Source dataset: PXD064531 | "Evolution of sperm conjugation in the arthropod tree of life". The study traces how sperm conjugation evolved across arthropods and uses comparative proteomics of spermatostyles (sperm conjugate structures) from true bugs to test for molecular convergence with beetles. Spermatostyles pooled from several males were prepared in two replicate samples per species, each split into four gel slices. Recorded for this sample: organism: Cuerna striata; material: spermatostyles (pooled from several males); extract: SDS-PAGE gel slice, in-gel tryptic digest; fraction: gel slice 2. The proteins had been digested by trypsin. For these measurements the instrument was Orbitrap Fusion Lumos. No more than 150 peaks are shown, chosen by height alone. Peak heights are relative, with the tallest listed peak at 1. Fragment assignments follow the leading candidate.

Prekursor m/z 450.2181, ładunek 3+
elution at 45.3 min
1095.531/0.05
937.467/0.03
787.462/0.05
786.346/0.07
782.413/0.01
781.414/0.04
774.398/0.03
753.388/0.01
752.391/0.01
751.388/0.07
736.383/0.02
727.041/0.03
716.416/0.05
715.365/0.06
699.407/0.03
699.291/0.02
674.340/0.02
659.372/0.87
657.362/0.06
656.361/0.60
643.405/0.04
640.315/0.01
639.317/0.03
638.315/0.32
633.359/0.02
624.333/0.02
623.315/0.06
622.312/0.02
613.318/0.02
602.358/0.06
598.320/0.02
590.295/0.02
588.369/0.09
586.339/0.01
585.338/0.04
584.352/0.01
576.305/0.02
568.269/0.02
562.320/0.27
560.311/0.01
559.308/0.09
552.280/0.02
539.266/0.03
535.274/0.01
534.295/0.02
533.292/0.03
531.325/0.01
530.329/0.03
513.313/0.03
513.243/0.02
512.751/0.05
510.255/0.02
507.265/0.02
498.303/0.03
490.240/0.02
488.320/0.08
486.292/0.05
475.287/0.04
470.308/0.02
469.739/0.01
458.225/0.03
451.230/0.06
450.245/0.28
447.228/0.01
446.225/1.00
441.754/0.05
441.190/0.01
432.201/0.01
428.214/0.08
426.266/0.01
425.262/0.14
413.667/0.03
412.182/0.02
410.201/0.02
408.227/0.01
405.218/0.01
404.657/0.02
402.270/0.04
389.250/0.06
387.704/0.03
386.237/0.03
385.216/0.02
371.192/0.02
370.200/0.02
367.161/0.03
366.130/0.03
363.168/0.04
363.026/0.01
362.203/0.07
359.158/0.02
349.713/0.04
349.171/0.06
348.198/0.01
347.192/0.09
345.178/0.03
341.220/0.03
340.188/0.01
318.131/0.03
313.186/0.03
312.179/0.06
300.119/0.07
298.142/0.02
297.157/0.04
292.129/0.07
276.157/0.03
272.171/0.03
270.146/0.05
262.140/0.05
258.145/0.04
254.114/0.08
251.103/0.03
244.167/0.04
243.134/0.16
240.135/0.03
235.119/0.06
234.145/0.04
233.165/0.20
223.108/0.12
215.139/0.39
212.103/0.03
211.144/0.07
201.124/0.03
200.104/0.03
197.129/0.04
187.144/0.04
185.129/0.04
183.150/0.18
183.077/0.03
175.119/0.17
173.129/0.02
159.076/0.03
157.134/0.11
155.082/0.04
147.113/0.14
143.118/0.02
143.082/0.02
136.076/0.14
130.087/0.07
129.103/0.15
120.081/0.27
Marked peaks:
659.372,y5
562.320,y4
175.119,y1
425.262,y3
136.076,Y immonium
254.114,b3
312.179,y2
1095.531,y9
512.751,y8^2
155.082,a2
937.467,y7
366.130,internal SYD
774.398,y6
539.266,y9-H2O^2
183.077,b2
387.704,y6^2
412.182,b5
426.266,y3 M+1
Rank 1: [-17.0265]-QAAASYDPHIHR (99%)
Modified residues: cyclisation to pyroglutamate on the N-terminus
Precursor error: +0.4 ppm
Explained intensity: 22%
Bond coverage: 10 of 11
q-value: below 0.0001
Protein: Amino acid transporter transmembrane domain-containing protein (g.17538, A0A1B6GB63)
Protein positions: 49-60